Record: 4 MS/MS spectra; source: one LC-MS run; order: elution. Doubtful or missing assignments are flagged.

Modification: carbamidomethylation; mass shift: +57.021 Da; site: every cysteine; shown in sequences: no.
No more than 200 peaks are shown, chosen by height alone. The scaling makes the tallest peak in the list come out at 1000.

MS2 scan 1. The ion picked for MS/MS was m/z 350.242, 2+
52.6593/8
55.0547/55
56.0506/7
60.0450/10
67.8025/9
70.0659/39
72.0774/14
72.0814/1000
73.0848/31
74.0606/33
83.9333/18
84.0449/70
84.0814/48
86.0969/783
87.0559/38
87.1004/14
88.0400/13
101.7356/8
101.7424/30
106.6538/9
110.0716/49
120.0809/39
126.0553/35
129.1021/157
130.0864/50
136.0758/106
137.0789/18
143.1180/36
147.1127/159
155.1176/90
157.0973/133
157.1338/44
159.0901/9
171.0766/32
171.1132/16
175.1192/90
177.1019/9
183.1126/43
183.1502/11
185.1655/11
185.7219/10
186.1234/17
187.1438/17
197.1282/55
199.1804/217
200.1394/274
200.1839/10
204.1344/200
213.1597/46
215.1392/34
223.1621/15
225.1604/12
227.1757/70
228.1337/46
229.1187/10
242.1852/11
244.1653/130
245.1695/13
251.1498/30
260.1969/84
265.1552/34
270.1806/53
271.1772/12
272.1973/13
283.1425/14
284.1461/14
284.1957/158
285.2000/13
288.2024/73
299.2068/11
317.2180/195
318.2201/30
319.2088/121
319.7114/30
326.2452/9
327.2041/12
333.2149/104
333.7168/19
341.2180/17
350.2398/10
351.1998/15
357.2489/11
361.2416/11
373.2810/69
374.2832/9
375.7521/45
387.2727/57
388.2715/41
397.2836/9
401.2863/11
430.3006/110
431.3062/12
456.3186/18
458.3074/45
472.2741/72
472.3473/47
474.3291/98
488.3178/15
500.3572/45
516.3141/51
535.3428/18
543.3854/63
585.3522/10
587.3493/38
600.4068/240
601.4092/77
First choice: VGLIIGK [high, 90%]
Mods: none; Residues whose order the peaks leave open: none
Fragment ions:
immonium V	72.0814
immonium V 13C	73.0848
immonium K-17	84.0814
immonium L/I	86.0969
immonium L/I 13C	87.1004
a2	129.1021
y1-17	130.0864
int GL-28	143.1180
y1	147.1127
b2	157.0973
int GL	171.1132
y2-18	186.1234
int LI-28	199.1804
int LI-28 13C	200.1839
y2	204.1344
int LI	227.1757
a3	242.1852
b3	270.1806
y5^2+	272.1973
int GLI	284.1957
int GLI 13C	285.2000
y3-18	299.2068
y3	317.2180
y3 13C	318.2201
prec^2+	350.2398
int GLII	397.2836
y4	430.3006
y4 13C	431.3062
y5	543.3854
y6	600.4068
y6 13C	601.4092

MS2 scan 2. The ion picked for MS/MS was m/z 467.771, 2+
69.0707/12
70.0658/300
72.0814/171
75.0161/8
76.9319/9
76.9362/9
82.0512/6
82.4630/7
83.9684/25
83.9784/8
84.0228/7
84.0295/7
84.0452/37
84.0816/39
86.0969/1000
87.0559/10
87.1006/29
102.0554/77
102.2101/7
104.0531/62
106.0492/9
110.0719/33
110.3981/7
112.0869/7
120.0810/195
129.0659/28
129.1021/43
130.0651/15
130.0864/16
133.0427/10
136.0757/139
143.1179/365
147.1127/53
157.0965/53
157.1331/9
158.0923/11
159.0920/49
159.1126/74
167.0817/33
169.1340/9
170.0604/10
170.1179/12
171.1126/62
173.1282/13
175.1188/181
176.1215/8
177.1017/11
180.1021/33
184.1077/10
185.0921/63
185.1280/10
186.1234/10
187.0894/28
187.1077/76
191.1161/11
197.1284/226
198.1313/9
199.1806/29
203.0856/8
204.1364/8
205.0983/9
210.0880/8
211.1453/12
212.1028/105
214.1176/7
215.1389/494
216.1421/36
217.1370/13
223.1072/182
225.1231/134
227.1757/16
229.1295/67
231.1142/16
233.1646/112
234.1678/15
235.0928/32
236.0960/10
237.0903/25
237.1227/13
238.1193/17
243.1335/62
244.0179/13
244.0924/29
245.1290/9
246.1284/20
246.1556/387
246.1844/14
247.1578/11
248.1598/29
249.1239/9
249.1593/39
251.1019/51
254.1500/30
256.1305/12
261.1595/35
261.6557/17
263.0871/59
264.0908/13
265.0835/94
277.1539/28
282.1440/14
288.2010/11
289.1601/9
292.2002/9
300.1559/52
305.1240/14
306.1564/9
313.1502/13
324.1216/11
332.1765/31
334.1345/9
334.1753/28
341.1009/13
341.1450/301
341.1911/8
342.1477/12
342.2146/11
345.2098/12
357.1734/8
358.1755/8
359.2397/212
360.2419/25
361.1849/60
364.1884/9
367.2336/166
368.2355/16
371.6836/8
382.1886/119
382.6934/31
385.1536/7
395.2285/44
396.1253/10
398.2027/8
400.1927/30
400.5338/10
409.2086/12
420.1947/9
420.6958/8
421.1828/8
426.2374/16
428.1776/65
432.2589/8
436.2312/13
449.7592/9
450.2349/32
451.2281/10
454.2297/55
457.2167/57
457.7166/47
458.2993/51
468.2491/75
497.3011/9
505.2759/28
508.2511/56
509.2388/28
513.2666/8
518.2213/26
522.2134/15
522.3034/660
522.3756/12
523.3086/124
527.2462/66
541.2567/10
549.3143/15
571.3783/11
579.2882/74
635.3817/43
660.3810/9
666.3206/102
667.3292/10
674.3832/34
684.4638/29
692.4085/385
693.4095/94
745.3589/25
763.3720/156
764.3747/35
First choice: ELGIYLAR [high, 95%]
Mods: none; Protein's organism: Psylliodes chrysocephalus; Residues whose order the peaks leave open: E1-L2
Fragment ions:
immonium E-18	84.0452
immonium L/I	86.0969
immonium L/I 13C	87.1006
a1	102.0554
immonium R-17	112.0869
immonium Y	136.0757
int LG-28	143.1179
int LA-28	157.1331
y1-17	158.0923
int LG	171.1126
y1	175.1188
y1 13C	176.1215
int LA	185.1280
a2	215.1389
a2 13C	216.1421
b2-18	225.1231
y2-17	229.1295
b2	243.1335
y2	246.1556
y2 13C	247.1578
int IY-28	249.1593
y4^2+	261.6557
int IY	277.1539
b3-18	282.1440
b3	300.1559
int GIY	334.1753
y3-17	342.2146
y3	359.2397
y3 13C	360.2419
b4-18	395.2285
y4-17	505.2759
y4	522.3034
y4 13C	523.3086
y5	635.3817
y6	692.4085
y6 13C	693.4095

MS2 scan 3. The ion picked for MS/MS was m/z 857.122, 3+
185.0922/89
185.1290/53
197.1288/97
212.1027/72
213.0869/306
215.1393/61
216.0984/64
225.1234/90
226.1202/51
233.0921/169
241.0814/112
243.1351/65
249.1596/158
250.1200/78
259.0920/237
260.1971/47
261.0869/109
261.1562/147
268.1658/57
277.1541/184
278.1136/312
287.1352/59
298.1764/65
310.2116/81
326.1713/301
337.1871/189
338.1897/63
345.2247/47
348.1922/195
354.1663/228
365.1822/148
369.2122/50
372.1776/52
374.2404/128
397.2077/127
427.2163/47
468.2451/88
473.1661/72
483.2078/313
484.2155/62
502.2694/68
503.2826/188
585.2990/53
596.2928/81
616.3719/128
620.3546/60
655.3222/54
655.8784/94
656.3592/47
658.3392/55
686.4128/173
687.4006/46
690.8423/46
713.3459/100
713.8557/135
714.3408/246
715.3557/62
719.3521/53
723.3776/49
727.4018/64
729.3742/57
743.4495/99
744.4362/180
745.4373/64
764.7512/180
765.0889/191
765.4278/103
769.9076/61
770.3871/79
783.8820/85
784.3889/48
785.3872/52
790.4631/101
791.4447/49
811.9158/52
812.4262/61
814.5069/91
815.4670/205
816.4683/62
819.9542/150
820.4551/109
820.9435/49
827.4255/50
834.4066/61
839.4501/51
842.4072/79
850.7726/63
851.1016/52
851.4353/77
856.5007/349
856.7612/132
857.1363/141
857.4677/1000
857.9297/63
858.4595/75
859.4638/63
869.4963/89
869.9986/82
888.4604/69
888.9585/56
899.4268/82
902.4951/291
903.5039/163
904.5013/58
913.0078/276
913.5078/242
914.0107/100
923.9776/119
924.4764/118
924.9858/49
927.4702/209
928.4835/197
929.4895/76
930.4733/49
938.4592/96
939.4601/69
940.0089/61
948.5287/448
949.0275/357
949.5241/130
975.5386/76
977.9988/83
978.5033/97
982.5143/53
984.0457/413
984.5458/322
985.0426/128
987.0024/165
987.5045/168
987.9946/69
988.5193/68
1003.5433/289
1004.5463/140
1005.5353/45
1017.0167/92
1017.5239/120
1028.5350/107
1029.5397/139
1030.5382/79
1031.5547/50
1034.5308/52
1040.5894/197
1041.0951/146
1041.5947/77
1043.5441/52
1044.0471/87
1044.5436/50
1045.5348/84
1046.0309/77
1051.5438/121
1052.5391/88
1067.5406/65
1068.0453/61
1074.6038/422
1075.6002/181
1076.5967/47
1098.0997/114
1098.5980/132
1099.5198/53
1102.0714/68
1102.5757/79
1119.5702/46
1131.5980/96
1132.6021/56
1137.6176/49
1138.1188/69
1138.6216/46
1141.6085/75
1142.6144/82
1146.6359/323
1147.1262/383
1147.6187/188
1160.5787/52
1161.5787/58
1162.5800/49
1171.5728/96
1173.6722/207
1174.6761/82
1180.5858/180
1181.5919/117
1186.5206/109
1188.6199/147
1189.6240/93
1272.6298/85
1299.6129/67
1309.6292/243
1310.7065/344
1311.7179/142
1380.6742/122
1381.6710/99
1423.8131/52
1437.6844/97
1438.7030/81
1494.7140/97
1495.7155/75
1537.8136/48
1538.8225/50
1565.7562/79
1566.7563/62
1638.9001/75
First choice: YNPDLAASVTNIHVGNLGLGQLFR [very high, 99%]
Mods: none; Protein's organism: Psylliodes chrysocephalus; Residues whose order the peaks leave open: Y1-N2, T10-N11, G15-L17, G18-L19, G20-R24
Fragment ions:
a2	250.1200
b2-17	261.0869
b2	278.1136
int PDL	326.1713
int PDLA	397.2077
int PDLAA	468.2451
b4-17	473.1661
y5	620.3546
y12^2+	655.8784
y22^3+	764.7512
y22^3+ 13C	765.0889
y22^3+ 13C2	765.4278
y7	790.4631
y15^2+	819.9542
y15^2+ 13C	820.4551
y16^2+	869.4963
y16^2+ 13C	869.9986
y17^2+	913.0078
y17^2+ 13C	913.5078
y17^2+ 13C2	914.0107
y18-17^2+	940.0089
y18^2+	948.5287
y18^2+ 13C	949.0275
y18^2+ 13C2	949.5241
y19-17^2+	975.5386
y19^2+	984.0457
y19^2+ 13C	984.5458
y19^2+ 13C2	985.0426
y20^2+	1040.5894
y20^2+ 13C	1041.0951
y20^2+ 13C2	1041.5947
y10	1074.6038
y10 13C	1075.6002
y10 13C2	1076.5967
y21^2+	1098.0997
y21^2+ 13C	1098.5980
y22-18^2+	1137.6176
y22-18^2+ 13C	1138.1188
y22-18^2+ 13C2	1138.6216
y22^2+	1146.6359
y11	1173.6722
y11 13C	1174.6761
y13	1423.8131
y15	1638.9001

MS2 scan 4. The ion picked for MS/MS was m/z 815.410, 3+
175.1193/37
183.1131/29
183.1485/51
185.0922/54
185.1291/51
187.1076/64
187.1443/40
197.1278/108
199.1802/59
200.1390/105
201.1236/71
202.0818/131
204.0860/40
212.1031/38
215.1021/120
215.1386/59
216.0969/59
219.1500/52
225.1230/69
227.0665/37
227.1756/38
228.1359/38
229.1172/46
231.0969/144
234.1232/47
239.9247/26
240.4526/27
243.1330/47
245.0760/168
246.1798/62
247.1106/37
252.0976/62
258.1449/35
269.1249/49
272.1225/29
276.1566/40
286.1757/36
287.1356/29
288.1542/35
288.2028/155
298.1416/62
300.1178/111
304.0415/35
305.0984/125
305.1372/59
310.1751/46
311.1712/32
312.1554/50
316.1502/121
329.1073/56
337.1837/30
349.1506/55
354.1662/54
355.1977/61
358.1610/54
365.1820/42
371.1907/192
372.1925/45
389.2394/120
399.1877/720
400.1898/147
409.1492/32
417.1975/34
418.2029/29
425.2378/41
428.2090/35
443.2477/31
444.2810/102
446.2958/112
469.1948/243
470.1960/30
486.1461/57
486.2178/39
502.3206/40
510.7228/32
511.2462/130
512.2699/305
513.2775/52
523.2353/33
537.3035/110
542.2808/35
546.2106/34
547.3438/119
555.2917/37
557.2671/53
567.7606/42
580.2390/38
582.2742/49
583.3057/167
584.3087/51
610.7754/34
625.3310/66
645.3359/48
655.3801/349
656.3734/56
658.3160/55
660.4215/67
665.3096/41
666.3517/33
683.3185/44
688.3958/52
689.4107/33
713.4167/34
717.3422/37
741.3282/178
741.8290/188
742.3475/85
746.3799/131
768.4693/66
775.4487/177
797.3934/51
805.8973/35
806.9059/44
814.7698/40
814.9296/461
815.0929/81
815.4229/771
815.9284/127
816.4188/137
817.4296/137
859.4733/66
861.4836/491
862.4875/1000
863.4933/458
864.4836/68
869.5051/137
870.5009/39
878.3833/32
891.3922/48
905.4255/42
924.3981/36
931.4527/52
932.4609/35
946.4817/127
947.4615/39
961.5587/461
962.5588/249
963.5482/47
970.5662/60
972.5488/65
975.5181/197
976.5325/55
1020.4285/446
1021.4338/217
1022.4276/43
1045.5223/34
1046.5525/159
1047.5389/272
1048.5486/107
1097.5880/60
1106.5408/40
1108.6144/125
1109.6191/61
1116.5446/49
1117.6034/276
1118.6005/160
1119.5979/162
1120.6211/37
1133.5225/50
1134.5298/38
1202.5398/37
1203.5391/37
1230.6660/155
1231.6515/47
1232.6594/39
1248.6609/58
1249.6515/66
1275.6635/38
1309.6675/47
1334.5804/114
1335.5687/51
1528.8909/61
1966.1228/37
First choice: no peptide assigned

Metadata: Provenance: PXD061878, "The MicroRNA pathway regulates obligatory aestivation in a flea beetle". The biological source of the sample is Psylliodes chrysocephalus. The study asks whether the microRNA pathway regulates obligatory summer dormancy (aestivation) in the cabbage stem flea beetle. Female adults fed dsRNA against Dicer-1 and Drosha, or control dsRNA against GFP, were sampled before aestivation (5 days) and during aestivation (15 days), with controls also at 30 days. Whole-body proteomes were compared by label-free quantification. Recorded for this sample: material: whole body, adult females (pool of 4). Cleavage enzyme: trypsin. Fragmentation by HCD; spectra measured on Q Exactive.